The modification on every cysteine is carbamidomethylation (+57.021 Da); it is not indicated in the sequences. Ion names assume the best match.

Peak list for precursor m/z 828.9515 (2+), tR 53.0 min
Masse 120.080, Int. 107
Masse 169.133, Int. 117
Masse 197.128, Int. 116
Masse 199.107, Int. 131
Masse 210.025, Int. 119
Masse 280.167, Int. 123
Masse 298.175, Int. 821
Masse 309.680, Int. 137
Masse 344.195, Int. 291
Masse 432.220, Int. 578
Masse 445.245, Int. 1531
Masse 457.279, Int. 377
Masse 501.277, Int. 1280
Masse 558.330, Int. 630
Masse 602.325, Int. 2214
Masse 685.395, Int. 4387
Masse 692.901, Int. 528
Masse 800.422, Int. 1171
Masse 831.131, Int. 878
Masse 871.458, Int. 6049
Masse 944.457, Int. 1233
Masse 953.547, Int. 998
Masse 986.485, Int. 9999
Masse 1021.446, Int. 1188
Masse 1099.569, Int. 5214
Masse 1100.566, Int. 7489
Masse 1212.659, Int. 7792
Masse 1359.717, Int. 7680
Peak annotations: {"y4": 501.277, "y6 +AL": 685.395, "y7 +D": 800.422, "y8 +A": 871.458, "y9 +D": 986.485, "y10 +I": 1099.569, "y11 +L": 1212.659, "y12 +F": 1359.717, "b2 +TP": 199.107, "b3 +V": 298.175, "b4 +F": 445.245, "b5 +L": 558.330, "b3-H2O": 280.167, "int(PV-CO)": 169.133, "int(PV)": 197.128, "int(PVF)": 344.195, "int(PVFL)": 457.279, "Imm-F": 120.080}
Assignment: TPVFLIDADALPQTR
Assignment confidence: 99%
Next best: nothing close
Modified residues: none | Chemical formula: C75H121N19O23 | Calculated mass: 1655.8883 Da | Precursor error: +0.1 ppm | Share of listed intensity explained: 76% | Cleavages seen: 9 of 14 | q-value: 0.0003 | Source protein: Glycine dehydrogenase (decarboxylating) (gcvP, A0AAI9EL29)

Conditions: Biological source: Clavibacter nebraskensis NCPPB 2581. Secretomes of a highly aggressive and a weakly aggressive Clavibacter nebraskensis strain were compared after growth in host (corn) and non-host (tomato) xylem sap. The design crosses two strains with two xylem sap media, with biological replicates, analysed by bottom-up proteomics. Cells removed by centrifugation and filtration; filtrate concentrated (10 kDa), TCA-acetone precipitation, reduction, alkylation, dialysis, trypsin digestion, C18 desalting; nanoLC (C18, 120 min gradient) Q Exactive. The sample: material: bacterial secretome; strain: DOAB232 (weakly aggressive); medium: tomato xylem sap (non-host). Digestion: trypsin. Data were collected on Q Exactive.